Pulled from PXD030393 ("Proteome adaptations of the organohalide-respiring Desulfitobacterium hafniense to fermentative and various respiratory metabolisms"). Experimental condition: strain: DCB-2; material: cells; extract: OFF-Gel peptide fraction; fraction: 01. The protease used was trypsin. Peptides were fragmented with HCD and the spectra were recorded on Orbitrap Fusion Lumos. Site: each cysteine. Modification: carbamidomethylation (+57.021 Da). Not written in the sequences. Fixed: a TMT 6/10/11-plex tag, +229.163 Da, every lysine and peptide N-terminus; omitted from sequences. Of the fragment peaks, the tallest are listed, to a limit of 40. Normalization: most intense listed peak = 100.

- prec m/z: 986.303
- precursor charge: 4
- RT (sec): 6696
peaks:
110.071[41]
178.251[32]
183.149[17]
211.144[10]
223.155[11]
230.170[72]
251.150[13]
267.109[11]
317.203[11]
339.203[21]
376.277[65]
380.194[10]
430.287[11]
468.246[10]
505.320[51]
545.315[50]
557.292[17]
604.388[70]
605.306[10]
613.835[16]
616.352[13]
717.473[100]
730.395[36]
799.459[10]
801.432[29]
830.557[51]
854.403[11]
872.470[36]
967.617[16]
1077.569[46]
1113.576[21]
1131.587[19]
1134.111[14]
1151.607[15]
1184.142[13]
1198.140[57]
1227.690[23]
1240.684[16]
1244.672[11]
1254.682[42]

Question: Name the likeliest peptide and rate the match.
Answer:
  SLDANAATGTIIALPDREDIQLPIQEHLIVEK - fairly high, 90%

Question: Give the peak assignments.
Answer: 110.071 H immonium, 183.149 int. LP-CO, 211.144 int. LP, 223.155 int. HL-CO, 230.170 cleaved tag, 251.150 int. HL, 267.109 int. EH, 317.203 b(1), 339.203 int. QLP, 376.277 y(1), 380.194 int. EHL, 430.287 b(2), 468.246 int. PIQE, 505.320 y(2), 545.315 b(3), 604.388 y(3), 605.306 int. PIQEH, 616.352 b(4), 717.473 y(4), 730.395 b(5), 801.432 b(6), 830.557 y(5), 872.470 b(7), 967.617 y(6), 1077.569 b(19) 2+, 1113.576 b(10)-H2O, 1131.587 b(10), 1134.111 b(20) 2+, 1198.140 b(21) 2+, 1244.672 b(11), 1254.682 b(22) 2+